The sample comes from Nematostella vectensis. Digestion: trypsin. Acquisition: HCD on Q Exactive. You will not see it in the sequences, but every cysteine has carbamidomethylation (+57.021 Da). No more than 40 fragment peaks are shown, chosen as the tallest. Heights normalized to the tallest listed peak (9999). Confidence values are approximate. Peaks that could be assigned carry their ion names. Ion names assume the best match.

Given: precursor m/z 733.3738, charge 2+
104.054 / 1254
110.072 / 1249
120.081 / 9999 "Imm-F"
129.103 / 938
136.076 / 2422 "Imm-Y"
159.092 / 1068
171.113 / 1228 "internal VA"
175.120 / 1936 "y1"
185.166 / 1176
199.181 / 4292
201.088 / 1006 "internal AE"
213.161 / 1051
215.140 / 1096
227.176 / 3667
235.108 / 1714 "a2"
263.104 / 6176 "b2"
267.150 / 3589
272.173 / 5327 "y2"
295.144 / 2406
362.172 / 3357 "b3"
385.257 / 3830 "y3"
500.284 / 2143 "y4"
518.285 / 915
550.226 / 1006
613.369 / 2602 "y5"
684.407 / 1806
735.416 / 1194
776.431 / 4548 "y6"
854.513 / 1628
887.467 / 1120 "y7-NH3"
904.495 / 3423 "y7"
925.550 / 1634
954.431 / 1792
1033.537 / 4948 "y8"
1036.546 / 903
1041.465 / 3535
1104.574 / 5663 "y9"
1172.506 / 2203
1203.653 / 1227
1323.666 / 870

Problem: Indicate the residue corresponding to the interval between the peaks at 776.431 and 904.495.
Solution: The gap comes to 128.064. The residue that fits is glutamine (Q), residue mass 128.059.

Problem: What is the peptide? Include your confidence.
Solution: FDVAEQYLDIPR (prob. 0.99)

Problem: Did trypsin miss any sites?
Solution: There are none.

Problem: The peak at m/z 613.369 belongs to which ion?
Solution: m/z 613.369 is due to y5, that is, the last 5 residues (LDIPR), charge 1+.